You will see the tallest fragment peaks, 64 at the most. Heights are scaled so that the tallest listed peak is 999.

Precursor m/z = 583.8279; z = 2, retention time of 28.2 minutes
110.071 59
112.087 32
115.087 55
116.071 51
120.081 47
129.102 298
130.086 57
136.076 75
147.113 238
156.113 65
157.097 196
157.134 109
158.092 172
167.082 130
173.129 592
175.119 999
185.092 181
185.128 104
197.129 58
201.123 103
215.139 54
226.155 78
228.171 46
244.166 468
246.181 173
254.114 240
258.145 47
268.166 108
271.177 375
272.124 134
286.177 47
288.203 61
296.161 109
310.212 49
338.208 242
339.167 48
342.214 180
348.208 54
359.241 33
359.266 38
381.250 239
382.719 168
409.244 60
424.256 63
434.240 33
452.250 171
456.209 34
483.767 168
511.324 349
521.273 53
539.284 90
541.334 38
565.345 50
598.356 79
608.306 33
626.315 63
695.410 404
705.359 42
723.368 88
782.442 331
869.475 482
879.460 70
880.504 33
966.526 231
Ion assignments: 147.113 [y1 +K] | 244.166 [y2 +P] | 511.324 [y5 +PGL] | 598.356 [y6 +S] | 695.410 [y7 +P] | 348.208 [y7^2] | 782.442 [y8 +S] | 869.475 [y9 +S] | 966.526 [y10 +P] | 483.767 [y10^2] | 201.123 [b2 +SL] | 129.102 [y1-H2O] | 130.086 [y1-NH3] | 226.155 [y2-H2O] | 382.719 [y8-H2O^2] | 173.129 [a2] | 254.114 [internal PSS-H2O] | 268.166 [internal PGL] | 272.124 [internal PSS] | 339.167 [internal PSPG] | 452.250 [internal PSPGL] | 456.209 [internal PSSPS]
Rank 1: SLPSSPSPGLPK (0.99)
Modifications: none | Theoretical neutral mass: 1165.6343 Da | Error: +6.0 ppm | Protein's organism: Homo sapiens

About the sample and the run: Organism(s): Homo sapiens. Conditions of this sample: clinical group: histologically normal; time: adult; material: kidney; extract: basic reversed-phase peptide fractionation; method: basic reversed-phase fractionation, LTQ Orbitrap Velos; fraction: 06. Precursors were fragmented using HCD.